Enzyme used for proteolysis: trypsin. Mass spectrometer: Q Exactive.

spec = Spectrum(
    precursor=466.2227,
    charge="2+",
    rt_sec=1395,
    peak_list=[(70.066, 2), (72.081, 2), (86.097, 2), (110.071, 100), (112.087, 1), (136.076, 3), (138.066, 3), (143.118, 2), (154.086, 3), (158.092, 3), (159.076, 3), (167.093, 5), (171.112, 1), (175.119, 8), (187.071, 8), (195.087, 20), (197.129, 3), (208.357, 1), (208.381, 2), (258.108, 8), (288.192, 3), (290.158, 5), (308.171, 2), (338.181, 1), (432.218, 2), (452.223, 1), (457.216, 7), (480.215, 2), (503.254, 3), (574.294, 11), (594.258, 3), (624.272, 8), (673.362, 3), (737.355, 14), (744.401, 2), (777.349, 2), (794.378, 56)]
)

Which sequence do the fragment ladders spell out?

Precursor at m/z 466.2227 and 2+, hence neutral mass 930.431 Da.

Series: y; read from: C-terminus; start: water plus a proton (19.018):
y1 175.119: +156.101 = R
y2 338.181: +163.062 = Y
y3 452.223: +114.042 = N
y4 624.272: +172.049 = D(+57.02)
y5 737.355: +113.083 = L/I
y6 794.378: +57.023 = G
From the last y ion to the whole peptide (MH+): 137.06 = H

Series: b; read from: N-terminus; start: a proton (1.007):
b2 195.087: +194.080 = maybe G + H; order not shown
b3 308.171: +113.084 = L/I
b4 480.215: +172.044 = D(+57.02)
b5 594.258: +114.043 = N
End of the b ladder to MH+ - H2O: 319.17 = maybe R + Y; order not shown

The matching peptide is HGLD[Carbamidomethyl]NYR; 930.431 Da is its calculated mass. These steps cannot tell L from I.

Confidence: 0.90
Peak assignments: 110.071 (imm H), 794.378 (y_6), 195.087 (b_2), 737.355 (y_5), 175.119 (y_1), 624.272 (y_4), 457.216 (p-H2O²⁺), 167.093 (a_2), 290.158 (b_3-H2O), 136.076 (imm Y), 594.258 (b_5), 158.092 (y_1-NH3), 308.171 (b_3), 143.118 (internal-GL-CO), 480.215 (b_4), 86.097 (imm L/I), 777.349 (y_6-NH3), 112.087 (imm R-NH3), 452.223 (y_3), 171.112 (internal-GL), 338.181 (y_2)